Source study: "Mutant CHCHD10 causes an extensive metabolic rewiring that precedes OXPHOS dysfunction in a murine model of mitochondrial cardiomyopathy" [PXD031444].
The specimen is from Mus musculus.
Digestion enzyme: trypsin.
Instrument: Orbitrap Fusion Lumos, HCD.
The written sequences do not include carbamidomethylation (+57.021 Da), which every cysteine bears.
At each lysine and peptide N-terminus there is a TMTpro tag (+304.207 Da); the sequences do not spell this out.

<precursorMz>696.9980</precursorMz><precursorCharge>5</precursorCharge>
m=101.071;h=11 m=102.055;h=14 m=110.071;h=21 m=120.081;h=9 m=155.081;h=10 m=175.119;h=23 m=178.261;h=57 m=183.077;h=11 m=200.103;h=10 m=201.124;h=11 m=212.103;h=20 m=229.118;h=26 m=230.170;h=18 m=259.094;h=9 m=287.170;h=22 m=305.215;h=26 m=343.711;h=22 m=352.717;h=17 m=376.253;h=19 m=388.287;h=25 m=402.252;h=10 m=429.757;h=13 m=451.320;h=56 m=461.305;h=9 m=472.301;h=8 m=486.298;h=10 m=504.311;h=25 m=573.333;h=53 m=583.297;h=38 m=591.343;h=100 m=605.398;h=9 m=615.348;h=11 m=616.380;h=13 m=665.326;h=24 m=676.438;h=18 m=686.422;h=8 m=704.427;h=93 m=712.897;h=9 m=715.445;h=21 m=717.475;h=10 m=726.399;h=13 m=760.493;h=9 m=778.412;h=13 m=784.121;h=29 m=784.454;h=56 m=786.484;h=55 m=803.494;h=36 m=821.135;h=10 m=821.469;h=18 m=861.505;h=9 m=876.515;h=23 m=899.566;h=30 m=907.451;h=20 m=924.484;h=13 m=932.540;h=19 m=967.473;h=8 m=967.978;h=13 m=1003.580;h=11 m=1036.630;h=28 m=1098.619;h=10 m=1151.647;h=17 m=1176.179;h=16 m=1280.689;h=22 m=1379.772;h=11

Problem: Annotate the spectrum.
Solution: y1 at 175.119, y5 at 616.380, y6 at 715.445, y7 at 786.484, y8 at 899.566, y9 at 1036.630, y10 at 1151.647, y11 at 1280.689, y12 at 1379.772, y18+++ at 784.121, b1 at 376.253, b2 at 504.311, b3 at 591.343, b4 at 704.427, b5 at 803.494, b6 at 932.540, b7 at 1003.580, b2-H2O at 486.298, b3-H2O at 573.333, b4-H2O at 686.422, AQ internal at 200.103, SL internal at 201.124, PN internal at 212.103, VE internal at 229.118, VDKL internal at 760.493, immonium Q at 101.071, immonium E at 102.055, immonium H at 110.071, cleaved tag at 305.215, y18+++ 13C at 784.454

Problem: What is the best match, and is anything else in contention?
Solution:
* AQSLVEAQPNVDKLVEDHLAVQSLIR: 0.99